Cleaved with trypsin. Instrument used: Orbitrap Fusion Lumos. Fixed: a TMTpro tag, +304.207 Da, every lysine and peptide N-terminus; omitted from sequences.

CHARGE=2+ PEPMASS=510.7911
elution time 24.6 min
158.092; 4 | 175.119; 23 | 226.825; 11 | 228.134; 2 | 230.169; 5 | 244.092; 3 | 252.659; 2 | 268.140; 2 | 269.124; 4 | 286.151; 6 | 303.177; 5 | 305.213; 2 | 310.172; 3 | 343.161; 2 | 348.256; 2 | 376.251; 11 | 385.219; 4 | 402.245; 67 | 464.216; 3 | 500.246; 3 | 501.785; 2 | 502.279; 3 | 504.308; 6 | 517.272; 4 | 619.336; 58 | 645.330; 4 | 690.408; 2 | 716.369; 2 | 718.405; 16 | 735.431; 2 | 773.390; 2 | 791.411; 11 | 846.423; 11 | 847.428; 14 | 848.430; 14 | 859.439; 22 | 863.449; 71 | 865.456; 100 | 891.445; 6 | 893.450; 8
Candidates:
* AQDVAGR | 0.95
Calculated monoisotopic mass: 1019.5684 Da | Mass error: -0.8 ppm | Share of listed intensity explained: 44% | Cleavages seen: 5 of 6 | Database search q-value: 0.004 | Observed mass: 1019.568 Da | Residues the ladder does not order: A5-G6
Peaks accounted for:
158.092; 4 (y1-NH3) | 175.119; 23 (y1) | 226.825; 11 (?) | 228.134; 2 (internal VAG) | 230.169; 5 (?) | 244.092; 3 (internal QD) | 252.659; 2 (?) | 268.140; 2 (?) | 269.124; 4 (?) | 286.151; 6 (y3-NH3) | 303.177; 5 (y3) | 305.213; 2 (cleaved tag) | 310.172; 3 (?) | 343.161; 2 (internal QDV) | 348.256; 2 (a1) | 376.251; 11 (b1) | 385.219; 4 (y4-NH3) | 402.245; 67 (y4) | 464.216; 3 (?) | 500.246; 3 (y5-NH3) | 501.785; 2 (p-H2O 2+) | 502.279; 3 (p-NH3 2+) | 504.308; 6 (b2) | 517.272; 4 (y5) | 619.336; 58 (b3) | 645.330; 4 (y6) | 690.408; 2 (a4) | 716.369; 2 (?) | 718.405; 16 (b4) | 735.431; 2 (?) | 773.390; 2 (?) | 791.411; 11 (?) | 846.423; 11 (?) | 847.428; 14 (?) | 848.430; 14 (?) | 859.439; 22 (?) | 863.449; 71 (?) | 865.456; 100 (?) | 891.445; 6 (?) | 893.450; 8 (?)